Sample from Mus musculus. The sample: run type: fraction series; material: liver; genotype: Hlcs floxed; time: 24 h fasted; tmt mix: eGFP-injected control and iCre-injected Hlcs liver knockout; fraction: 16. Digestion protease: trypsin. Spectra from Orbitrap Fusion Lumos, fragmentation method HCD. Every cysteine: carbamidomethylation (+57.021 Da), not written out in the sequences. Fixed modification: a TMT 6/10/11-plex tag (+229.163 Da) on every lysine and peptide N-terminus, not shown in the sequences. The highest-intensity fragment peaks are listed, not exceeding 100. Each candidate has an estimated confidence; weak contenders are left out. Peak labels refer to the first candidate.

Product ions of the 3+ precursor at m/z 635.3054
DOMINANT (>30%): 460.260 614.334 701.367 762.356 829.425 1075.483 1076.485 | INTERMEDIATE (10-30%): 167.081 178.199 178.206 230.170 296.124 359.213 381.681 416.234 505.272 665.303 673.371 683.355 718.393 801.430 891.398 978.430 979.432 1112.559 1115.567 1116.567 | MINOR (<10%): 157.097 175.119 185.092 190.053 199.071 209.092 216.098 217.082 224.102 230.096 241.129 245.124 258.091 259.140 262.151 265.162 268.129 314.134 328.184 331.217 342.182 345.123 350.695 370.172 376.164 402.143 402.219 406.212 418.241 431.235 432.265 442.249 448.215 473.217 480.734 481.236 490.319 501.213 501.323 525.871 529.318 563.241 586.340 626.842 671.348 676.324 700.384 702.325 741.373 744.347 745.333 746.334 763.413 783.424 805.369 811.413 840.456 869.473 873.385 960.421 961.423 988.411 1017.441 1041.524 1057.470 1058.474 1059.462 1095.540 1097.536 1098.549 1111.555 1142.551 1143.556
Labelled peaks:
175.119,y1 +R
262.151,y2 +S
418.241,y4 +GV
505.272,y5 +S
665.303,y6 +C
762.356,y7 +P
381.681,y7++
891.398,y8 +E
978.430,y9 +S
1075.483,y10 +P
359.213,b1 +E
460.260,b2 +T
614.334,b4 +PG
701.367,b5 +S
829.425,b6 +Q
1142.551,b9 +PSE
245.124,y2-NH3
744.347,y7-H2O
745.333,y7-NH3
873.385,y8-H2O
960.421,y9-H2O
1057.470,y10-H2O
442.249,b2-H2O
683.355,b5-H2O
811.413,b6-H2O
331.217,a1
432.265,a2
529.318,a3
586.340,a4
673.371,a5
801.430,a6
157.097,internal GV
167.081,internal PS-H2O
185.092,internal PS
199.071,internal SE-H2O
216.098,internal SQ
217.082,internal SE
230.096,internal PC-CO
258.091,internal PC
296.124,internal PSE-H2O
314.134,internal PSE
345.123,internal PCS
370.172,internal PGSQ
402.143,internal PCSG
501.213,internal PCSGV
230.170,whole tag
961.423,y9-H2O M+1
979.432,y9 M+1
1143.556,b9 M+1
Plausible peptides:
1. ETPGSQPSEPCSGVSR [0.99]
Modified residues: only the fixed ones
Monoisotopic mass: 1902.8944 Da
Precursor mass error: -0.0 ppm
Intensity explained: 67%
Cleavages seen: 13 of 15
Protein: Microtubule-associated protein 4 (Map4, P27546)
Protein's organism: Mus musculus
Stretches of unproven order: P3-G4, G13-V14